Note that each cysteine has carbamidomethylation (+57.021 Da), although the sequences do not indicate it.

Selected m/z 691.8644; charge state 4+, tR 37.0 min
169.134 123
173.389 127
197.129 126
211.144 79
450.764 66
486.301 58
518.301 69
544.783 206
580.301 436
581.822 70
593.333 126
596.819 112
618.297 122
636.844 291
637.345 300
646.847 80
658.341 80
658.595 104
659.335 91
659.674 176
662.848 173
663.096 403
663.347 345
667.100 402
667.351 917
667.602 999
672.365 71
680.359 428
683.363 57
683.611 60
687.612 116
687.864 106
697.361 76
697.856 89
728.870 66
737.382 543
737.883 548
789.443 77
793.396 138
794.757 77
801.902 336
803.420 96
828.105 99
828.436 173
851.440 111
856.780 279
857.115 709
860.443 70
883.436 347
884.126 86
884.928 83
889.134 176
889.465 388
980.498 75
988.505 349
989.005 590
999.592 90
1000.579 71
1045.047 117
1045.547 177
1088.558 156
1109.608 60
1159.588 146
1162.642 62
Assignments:
y24⁴⁺+2i 667.602
y24⁴⁺+i 667.351
y23³⁺+i 857.115
y18²⁺+i 989.005
b13-H2O²⁺ 737.883
y14²⁺ 737.382
y11²⁺ 580.301
y13²⁺ 680.359
y24⁴⁺ 667.100
y24³⁺+i 889.465
y18²⁺ 988.505
y16²⁺ 883.436
y15²⁺ 801.902
b11-H2O²⁺ 637.345
y12²⁺ 636.844
y23³⁺ 856.780
y10²⁺ 544.783
y19²⁺+i 1045.547
y24³⁺ 889.134
y18³⁺+i 659.674
y10 1088.558
y11 1159.588
y15-NH3²⁺ 793.396
b2 197.129
a2 169.134
y5 618.297
y19²⁺ 1045.047
precursor-NH3⁴⁺ 687.612
precursor-NH3⁴⁺+i 687.864
y18³⁺ 659.335
b9 999.592
internal LP 211.144
y14-NH3²⁺ 728.870
Sequence: VPSTYKLPLYENSLAGGSLRPVCDK
Confidence: almost certain
Mods: only the fixed ones
Mass error: +0.7 ppm
Share of listed intensity explained: 75%
Cleavages seen: 12 of 24
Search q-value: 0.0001
Source protein: Periplasmic binding protein domain-containing protein (FEAC_28220, A0A0D8FQN3)
Species: Ferrimicrobium acidiphilum
Observed mass: 2763.428 Da

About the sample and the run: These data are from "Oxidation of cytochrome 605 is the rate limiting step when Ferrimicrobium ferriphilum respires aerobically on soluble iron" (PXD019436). Organism of origin: Ferrimicrobium acidiphilum DSM 19497. Conditions of this sample: run type: fraction series; strain: DSM 19497; material: cells; fraction: basic reverse phase fraction 02. The proteins were cleaved with trypsin. Tandem mass spectra were obtained on Orbitrap Fusion by means of HCD fragmentation.